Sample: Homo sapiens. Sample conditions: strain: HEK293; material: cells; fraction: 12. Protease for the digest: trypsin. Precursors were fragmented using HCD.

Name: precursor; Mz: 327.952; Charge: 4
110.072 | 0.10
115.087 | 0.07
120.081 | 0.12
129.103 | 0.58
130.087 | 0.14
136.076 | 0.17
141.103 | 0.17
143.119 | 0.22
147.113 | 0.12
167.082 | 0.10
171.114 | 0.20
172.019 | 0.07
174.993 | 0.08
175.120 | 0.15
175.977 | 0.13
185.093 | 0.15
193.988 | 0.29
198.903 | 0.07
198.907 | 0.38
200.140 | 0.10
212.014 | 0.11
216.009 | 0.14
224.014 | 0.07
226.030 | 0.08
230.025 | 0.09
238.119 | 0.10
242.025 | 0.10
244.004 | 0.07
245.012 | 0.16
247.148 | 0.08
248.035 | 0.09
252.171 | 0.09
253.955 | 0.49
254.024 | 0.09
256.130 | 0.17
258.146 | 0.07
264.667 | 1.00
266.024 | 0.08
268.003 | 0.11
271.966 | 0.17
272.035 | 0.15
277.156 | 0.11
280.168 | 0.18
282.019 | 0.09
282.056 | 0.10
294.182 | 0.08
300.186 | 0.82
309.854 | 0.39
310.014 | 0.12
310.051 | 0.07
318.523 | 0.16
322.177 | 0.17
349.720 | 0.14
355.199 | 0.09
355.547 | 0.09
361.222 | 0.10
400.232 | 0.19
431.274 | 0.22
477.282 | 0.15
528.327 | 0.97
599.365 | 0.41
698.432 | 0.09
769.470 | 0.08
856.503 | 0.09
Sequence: NLKPSAVAPQRK
Match confidence: secure, 99%
Close rivals: n/a
Elemental formula: C57H101N19O16 | Share of listed intensity explained: 47% | Protein's organism: Homo sapiens | Precursor neutral mass: 1307.779 Da
Peak assignments: 147.11 = y1 +K, 431.27 = y3 +QR, 528.33 = y4 +P, 264.67 = y4^2, 599.37 = y5 +A, 300.19 = y5^2, 698.43 = y6 +V, 349.72 = y6^2, 769.47 = y7 +A, 856.50 = y8 +S, 477.28 = y9^2 +P, 318.52 = y9^3, 361.22 = y10^3 +K, 129.10 = y1-18, 130.09 = y1-17, 200.14 = a2, 238.12 = int. PSA-18, 256.13 = int. PSA, 258.15 = int. SAV, 355.20 = int. PSAV